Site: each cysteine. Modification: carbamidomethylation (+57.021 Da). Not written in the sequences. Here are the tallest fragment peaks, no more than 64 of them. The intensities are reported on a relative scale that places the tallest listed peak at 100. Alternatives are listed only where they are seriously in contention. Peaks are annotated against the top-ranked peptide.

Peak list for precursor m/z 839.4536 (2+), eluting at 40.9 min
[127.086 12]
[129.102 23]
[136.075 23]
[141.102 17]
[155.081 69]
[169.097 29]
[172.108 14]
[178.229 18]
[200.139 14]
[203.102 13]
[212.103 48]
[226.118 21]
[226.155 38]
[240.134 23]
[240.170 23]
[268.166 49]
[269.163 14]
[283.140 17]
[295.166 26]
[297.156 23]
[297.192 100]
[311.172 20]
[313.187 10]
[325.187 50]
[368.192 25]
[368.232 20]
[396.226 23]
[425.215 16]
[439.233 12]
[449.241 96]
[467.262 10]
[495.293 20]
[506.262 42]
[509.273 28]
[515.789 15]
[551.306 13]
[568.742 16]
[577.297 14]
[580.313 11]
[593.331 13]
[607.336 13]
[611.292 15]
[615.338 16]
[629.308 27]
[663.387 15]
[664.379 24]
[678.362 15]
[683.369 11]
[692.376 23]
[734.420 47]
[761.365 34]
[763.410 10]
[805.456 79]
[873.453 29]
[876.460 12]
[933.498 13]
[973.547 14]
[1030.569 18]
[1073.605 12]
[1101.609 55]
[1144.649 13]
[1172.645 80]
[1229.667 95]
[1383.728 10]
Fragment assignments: int GP-28 127.086 | imm(Y) 136.075 | a2 141.102 | int GP 155.081 | b2 169.097 | int GPG 212.103 | int PAG 226.118 | int PK 226.155 | int PAA 240.134 | int PGL 268.166 | int AGPG 283.140 | y2 295.166 | int APAG 297.156 | b3 297.192 | int PAAA 311.172 | int GPGL 325.187 | int PAGAA 368.192 | int PAGAAG 425.215 | y4 449.241 | b5 495.293 | y5 506.262 | int PTPAAA 509.273 | b12(2+) 515.789 | b13(2+) 551.306 | y6 577.297 | b15(2+) 615.338 | b7 663.387 | b17-18(2+) 683.369 | b17(2+) 692.376 | b8 734.420 | b9 805.456 | y10 873.453 | b11 973.547 | b12 1030.569 | b13 1101.609 | a14 1144.649 | b14 1172.645 | b15 1229.667 | b17 1383.728
Plausible peptides:
#1 APKPTPAAAPAGAAGPGLY (very high, 99%)
PTMs: none
Chemical formula: C77H120N20O22
Mass error: +2.4 ppm
Observed mass: 1676.893 Da
Residues the ladder does not order: A1-P2, P4-T5, P6-A7, P10-A11, P16-G17, L18-Y19

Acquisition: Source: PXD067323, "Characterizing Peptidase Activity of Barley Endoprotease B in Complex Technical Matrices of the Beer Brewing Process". Species in the dataset: Hordeum vulgare subsp. vulgare and Komagataella phaffii. Note that the peptides were measured with no protease digestion. Tandem mass spectra were obtained on Orbitrap Fusion Lumos by means of HCD fragmentation.